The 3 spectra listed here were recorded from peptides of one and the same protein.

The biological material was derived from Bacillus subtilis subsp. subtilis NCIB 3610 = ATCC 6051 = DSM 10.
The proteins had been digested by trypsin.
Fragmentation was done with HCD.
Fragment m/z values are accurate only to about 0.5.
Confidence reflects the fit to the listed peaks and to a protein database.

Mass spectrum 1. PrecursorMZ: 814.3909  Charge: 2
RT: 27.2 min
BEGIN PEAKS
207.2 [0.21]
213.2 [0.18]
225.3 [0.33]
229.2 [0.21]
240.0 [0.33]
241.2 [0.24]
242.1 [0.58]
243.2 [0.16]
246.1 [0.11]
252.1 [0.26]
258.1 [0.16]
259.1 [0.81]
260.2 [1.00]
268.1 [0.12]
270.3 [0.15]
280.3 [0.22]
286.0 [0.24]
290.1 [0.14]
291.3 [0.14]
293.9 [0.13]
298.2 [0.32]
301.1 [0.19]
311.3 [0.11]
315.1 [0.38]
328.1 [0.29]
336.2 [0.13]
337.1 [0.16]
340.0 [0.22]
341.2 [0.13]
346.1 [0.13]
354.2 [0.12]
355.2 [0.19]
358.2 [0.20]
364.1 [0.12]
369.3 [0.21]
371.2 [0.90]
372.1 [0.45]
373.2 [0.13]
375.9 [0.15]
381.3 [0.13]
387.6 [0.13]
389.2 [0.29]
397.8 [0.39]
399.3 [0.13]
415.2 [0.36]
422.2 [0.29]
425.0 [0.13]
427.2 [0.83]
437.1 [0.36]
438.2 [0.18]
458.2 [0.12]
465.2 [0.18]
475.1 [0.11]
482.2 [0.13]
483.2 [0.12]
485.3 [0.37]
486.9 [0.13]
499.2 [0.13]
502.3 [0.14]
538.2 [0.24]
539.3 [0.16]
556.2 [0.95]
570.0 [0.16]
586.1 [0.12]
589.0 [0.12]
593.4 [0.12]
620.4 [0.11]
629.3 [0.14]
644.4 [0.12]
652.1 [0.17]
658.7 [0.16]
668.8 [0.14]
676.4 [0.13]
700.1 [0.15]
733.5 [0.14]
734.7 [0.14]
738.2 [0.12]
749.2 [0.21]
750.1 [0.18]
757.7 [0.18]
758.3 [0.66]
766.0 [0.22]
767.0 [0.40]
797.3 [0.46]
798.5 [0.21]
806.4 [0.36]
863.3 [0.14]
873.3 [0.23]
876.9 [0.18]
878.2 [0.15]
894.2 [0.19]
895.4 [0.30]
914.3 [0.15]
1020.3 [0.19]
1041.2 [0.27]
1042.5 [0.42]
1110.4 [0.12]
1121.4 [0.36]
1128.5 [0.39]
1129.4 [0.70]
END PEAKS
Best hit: LKEESFQNNTFDR [0.99]
Marked peaks:
371.2 b3
758.3 y12++
242.1 b2
1128.5 y9
437.1 y3
1041.2 y8
538.2 y4
652.1 y5
629.3 y10++
290.1 y2
482.2 b4-H2O
354.2 b3-NH3

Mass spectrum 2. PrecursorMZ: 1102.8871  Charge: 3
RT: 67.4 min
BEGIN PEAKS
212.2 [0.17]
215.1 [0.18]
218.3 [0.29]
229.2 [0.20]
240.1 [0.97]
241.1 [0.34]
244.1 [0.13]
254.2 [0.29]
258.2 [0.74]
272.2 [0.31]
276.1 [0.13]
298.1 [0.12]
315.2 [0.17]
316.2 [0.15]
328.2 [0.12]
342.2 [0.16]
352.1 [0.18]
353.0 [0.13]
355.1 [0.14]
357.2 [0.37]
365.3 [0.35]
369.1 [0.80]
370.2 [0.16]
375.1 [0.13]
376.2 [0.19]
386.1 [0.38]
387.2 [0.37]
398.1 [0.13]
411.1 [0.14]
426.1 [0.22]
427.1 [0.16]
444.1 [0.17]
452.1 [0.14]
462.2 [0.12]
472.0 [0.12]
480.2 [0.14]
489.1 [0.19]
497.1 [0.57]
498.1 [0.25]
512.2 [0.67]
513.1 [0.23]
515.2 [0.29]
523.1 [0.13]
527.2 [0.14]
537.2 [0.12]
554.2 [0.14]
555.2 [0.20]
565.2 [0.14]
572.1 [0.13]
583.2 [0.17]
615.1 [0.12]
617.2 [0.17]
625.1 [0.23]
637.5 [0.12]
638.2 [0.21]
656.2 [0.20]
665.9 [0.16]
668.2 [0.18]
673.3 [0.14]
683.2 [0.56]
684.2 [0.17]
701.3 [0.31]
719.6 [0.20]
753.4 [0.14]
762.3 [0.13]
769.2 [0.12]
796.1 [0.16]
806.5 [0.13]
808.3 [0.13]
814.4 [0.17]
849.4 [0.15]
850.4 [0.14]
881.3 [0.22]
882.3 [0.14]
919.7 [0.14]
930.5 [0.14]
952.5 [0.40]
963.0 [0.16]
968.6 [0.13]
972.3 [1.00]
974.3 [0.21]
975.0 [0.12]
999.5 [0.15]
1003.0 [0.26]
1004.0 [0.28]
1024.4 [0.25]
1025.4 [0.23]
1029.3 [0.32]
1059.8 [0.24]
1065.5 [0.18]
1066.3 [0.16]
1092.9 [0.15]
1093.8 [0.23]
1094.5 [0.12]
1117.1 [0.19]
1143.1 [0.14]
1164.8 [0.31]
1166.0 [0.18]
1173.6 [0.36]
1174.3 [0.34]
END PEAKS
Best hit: EQEQWLFNNLGSSTAHWNVLAQQIFFAK [0.99]
Marked peaks:
369.1 b3-H2O
258.2 b2
512.2 y4
952.5 y8
1173.6 y21++
365.3 y3
1164.8 y10
701.3 b5
515.2 b4
218.3 y2
1003.0 y18++
1059.8 y19++
513.1 y4 iso1
814.4 b6
753.4 y6
673.3 a5

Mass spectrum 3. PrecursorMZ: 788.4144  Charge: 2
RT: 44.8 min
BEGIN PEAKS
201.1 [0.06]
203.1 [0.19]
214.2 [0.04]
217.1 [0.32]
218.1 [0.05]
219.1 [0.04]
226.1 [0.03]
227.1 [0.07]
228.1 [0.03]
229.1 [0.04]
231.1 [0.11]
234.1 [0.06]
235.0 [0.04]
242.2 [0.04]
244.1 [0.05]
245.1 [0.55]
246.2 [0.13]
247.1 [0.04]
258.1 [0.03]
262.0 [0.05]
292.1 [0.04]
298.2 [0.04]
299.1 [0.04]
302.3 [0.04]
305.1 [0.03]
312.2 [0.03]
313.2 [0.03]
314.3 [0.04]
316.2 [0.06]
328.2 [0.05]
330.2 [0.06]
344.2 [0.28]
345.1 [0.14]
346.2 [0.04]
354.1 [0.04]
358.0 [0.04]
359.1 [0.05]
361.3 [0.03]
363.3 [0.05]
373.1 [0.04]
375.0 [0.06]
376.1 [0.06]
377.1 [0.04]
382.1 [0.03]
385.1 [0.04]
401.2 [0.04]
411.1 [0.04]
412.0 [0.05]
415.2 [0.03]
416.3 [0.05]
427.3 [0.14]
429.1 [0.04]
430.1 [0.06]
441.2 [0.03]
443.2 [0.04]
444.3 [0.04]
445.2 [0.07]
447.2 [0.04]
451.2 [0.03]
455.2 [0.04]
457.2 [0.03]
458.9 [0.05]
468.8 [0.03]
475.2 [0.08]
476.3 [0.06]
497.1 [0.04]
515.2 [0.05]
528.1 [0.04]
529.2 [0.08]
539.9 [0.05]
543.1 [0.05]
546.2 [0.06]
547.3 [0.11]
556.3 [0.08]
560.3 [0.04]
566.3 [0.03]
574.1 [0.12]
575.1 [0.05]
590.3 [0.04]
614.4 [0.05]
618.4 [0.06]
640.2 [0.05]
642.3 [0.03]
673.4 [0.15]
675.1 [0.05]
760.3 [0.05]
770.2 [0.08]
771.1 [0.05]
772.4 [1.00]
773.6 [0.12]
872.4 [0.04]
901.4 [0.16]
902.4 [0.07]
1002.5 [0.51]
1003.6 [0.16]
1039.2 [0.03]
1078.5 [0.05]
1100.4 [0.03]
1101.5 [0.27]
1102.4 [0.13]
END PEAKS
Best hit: VMPFVTEPGAAISTR [0.99]
Marked peaks:
772.4 y8
1002.5 y10
1101.5 y11
203.1 a2
1003.6 y10 iso1
901.4 y9 or b8
673.4 y13++
1102.4 y11 iso1
574.1 b5
773.6 y8 iso1
547.3 y5
231.1 b2
475.2 b4
556.3 b5-H2O
529.2 y5-H2O
618.4 y6
575.1 b5 iso1
328.2 b3
363.3 y3
447.2 a4
258.1 y2-H2O
457.2 b4-H2O

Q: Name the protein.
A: Alkaline phosphatase D (phoD, P42251).

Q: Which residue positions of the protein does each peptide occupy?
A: LKEESFQNNTFDR (14-26), EQEQWLFNNLGSSTAHWNVLAQQIFFAK (365-392), VMPFVTEPGAAISTR (514-528).

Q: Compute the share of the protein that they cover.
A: 56 of 583 residues covered (10%).